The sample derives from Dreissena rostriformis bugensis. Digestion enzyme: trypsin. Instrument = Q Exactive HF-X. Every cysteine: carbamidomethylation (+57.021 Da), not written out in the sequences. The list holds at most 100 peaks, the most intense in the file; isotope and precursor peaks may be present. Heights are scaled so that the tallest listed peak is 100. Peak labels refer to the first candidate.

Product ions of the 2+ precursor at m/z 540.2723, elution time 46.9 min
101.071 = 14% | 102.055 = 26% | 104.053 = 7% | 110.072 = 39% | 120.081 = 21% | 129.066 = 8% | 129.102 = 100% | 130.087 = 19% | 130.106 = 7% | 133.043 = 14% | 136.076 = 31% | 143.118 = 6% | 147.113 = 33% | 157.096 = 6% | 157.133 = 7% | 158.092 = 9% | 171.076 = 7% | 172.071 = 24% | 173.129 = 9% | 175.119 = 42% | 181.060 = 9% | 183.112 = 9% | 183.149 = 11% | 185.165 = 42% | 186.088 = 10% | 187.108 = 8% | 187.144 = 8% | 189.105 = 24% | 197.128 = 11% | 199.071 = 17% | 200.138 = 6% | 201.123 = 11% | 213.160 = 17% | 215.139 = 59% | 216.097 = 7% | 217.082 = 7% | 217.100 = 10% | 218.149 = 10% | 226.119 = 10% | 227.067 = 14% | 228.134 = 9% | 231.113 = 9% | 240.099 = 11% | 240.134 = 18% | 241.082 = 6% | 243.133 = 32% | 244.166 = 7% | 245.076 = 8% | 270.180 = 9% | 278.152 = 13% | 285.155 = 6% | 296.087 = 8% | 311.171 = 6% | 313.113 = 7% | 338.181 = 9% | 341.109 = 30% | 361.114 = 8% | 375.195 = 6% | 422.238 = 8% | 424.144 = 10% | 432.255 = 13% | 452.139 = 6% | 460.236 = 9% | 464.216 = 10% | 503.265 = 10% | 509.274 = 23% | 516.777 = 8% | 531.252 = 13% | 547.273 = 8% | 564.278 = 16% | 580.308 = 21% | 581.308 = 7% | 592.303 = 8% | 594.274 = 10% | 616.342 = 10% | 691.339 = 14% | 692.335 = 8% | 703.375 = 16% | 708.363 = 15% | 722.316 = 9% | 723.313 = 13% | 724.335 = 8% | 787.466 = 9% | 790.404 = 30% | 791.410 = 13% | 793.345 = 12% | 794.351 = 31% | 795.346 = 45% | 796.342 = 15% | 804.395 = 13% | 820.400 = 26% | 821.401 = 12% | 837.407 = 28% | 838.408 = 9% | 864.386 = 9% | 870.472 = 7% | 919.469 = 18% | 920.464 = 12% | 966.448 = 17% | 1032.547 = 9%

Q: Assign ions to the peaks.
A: 101.071 = imm. Q, 102.055 = imm. E, 120.081 = imm. F, 129.102 = y1-H2O, 130.087 = y1-NH3, 130.106 = y1-H2O iso1, 147.113 = y1, 200.138 = y2-H2O, 201.123 = y2-NH3, 215.139 = a2, 216.097 = internal-ASG, 218.149 = y2, 243.133 = b2, 422.238 = y4, 509.274 = y5, 580.308 = y6, 581.308 = y6 iso1, 691.339 = y7-NH3, 708.363 = y7, 837.407 = y8, 838.408 = y8 iso1, 966.448 = y9

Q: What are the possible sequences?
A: {"LEEQASGFAK": "confident"}

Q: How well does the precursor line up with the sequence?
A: Calculation gives m/z 540.2720, hence an error of +0.5 ppm.

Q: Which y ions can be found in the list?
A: y1, y2, y4, y5, y6, y7, y8 and y9.

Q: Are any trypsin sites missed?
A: Count: 0.

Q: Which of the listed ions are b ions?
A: b2.